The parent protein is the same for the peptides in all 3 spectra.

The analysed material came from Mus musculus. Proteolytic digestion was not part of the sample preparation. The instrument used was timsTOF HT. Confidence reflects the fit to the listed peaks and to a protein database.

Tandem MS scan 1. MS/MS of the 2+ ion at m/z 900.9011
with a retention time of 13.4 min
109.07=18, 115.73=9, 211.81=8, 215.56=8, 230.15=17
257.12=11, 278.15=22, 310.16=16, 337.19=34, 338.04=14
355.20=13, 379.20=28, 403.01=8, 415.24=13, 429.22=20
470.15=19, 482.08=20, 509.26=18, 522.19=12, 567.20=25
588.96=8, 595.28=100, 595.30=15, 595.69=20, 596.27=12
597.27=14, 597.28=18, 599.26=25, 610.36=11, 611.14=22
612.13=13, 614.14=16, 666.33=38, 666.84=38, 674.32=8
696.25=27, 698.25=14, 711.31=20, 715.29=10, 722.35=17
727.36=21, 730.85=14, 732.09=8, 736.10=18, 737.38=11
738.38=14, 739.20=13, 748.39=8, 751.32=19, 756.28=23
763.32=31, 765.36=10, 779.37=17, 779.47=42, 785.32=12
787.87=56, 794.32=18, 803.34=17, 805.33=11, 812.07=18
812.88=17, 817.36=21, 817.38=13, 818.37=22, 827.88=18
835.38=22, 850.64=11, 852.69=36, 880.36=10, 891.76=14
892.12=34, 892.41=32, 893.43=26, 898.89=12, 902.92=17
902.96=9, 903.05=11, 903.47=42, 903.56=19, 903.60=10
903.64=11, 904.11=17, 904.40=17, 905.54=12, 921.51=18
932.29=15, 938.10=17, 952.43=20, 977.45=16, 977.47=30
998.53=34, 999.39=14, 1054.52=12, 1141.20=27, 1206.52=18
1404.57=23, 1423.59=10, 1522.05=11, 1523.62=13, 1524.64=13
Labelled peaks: 278.15 -> y2 +KM, 379.20 -> y3 +T, 595.28 -> y5 +SE, 977.45 -> y9, 666.33 -> y12++ +PEK, 730.85 -> y13++ +E, 787.87 -> y14++ +N, 470.15 -> b4, 567.20 -> b5 +P, 696.25 -> b6 +E, 1206.52 -> b11, 1523.62 -> b14 +SET, 763.32 -> y7-H2O, 779.37 -> y14-NH3++, 1404.57 -> b13-H2O, 817.36 -> b15-H2O++, 599.26 -> internal PVADSE
Candidate sequences:
1. (pyro)-QDNEPEKPVADSETKM (confidence 99%)

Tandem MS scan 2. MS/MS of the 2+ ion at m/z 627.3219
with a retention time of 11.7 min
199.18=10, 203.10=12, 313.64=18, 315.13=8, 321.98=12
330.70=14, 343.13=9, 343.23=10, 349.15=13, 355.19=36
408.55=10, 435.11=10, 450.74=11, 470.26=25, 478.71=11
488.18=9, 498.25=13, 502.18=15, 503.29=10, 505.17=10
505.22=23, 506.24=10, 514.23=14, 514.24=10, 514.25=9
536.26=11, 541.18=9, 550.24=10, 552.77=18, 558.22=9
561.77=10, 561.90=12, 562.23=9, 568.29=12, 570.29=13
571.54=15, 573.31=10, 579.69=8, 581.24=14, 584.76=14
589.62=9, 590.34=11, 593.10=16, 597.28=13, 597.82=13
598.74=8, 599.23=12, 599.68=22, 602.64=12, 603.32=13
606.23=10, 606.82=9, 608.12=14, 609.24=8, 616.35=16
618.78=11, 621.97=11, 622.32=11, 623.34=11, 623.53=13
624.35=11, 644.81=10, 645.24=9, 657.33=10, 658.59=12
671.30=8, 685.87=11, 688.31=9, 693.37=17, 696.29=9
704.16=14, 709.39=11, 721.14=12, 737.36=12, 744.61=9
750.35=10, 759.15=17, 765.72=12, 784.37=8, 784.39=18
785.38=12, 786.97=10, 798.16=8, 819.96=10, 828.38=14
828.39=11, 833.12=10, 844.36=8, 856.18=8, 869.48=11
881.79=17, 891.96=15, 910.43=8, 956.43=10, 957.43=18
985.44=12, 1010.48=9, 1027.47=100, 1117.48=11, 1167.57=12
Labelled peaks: 470.26 -> y4, 828.38 -> y7 +DNE, 956.43 -> y8 +Q, 1027.47 -> y9 +A, 514.24 -> y9++, 784.39 -> b7, 1010.48 -> b9 +PE, 355.19 -> y3-H2O, 561.77 -> y10-H2O++, 199.18 -> a2
Candidate sequences:
1. LIAQDNEPEKP (confidence 99%)

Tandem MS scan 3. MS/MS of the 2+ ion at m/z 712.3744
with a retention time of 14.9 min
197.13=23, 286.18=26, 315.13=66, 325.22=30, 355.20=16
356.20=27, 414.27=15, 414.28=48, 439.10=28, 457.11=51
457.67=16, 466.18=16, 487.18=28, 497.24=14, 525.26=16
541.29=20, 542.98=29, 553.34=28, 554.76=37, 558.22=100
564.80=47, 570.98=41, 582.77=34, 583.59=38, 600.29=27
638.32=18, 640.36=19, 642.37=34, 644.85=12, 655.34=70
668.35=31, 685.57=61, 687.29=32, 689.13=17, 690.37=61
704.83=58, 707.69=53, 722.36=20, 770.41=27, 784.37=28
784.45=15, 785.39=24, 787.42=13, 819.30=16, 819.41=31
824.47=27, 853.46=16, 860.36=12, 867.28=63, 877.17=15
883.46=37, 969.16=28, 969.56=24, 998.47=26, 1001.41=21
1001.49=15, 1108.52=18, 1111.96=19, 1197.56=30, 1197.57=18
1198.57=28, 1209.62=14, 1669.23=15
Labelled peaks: 286.18 -> y3 +PVA, 414.27 -> y4 +K, 640.36 -> y6 +PE, 883.46 -> y8 +NE, 998.47 -> y9 +D, 1197.57 -> y11 +AQ, 541.29 -> b5, 655.34 -> b6 +N, 784.37 -> b7 +E, 1108.52 -> y10-H2O, 554.76 -> y10-H2O++, 638.32 -> b6-NH3
Candidate sequences:
1. LIAQDNEPEKPVA (confidence 99%)

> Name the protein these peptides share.
Excitatory amino acid transporter 1 (Slc1a3, P56564).

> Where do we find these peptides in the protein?
LIAQDNEPEKP (525-535), LIAQDNEPEKPVA (525-537), QDNEPEKPVADSETKM (528-543).

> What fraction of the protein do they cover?
Coverage by residue: 19 of 543 (3%).